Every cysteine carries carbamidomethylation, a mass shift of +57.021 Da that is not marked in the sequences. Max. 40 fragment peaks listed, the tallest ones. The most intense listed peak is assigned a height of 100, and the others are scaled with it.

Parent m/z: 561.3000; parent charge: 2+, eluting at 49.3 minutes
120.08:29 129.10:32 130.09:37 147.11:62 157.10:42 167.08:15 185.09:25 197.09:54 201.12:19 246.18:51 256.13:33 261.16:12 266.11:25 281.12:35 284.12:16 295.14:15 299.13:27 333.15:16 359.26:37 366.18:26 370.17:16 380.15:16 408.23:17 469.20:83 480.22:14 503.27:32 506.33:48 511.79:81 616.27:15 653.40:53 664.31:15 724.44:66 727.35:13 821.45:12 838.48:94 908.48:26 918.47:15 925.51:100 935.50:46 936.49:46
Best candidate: [Acetyl]-GPSNAFFLVK
Match probability: 0.99
Could also be: n/a
Theoretical neutral mass: 1120.5917 Da
Bonds covered: 9 of 9
Source protein: Transcriptional enhancer factor TEF-3 (TEAD4, Q15561)
Protein positions: 288-297
Species: Homo sapiens
Observed mass: 1120.585 Da
Labelled peaks: 120.08 -> immonium F | 129.10 -> y1-H2O | 130.09 -> y1-NH3 | 147.11 -> y1 | 157.10 -> internal-PS-CO | 167.08 -> internal-PS-H2O | 185.09 -> internal-PS | 197.09 -> b2 | 246.18 -> y2 | 256.13 -> a3 | 261.16 -> internal-FL | 266.11 -> b3-H2O | 281.12 -> internal-PSN-H2O | 284.12 -> b3 | 295.14 -> internal-FF | 299.13 -> internal-PSN | 333.15 -> internal-NAF | 359.26 -> y3 | 366.18 -> internal-AFF | 370.17 -> internal-PSNA | 380.15 -> b4-H2O | 408.23 -> internal-FFL | 469.20 -> b5 | 503.27 -> y9-NH3^2 | 506.33 -> y4 | 511.79 -> y9^2 | 616.27 -> b6 | 653.40 -> y5 | 664.31 -> internal-PSNAFF | 724.44 -> y6 | 821.45 -> y7-NH3 | 838.48 -> y7 | 908.48 -> y8-NH3 | 925.51 -> y8

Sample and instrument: The sample derives from Homo sapiens. Digestion: trypsin. Fragmented using HCD.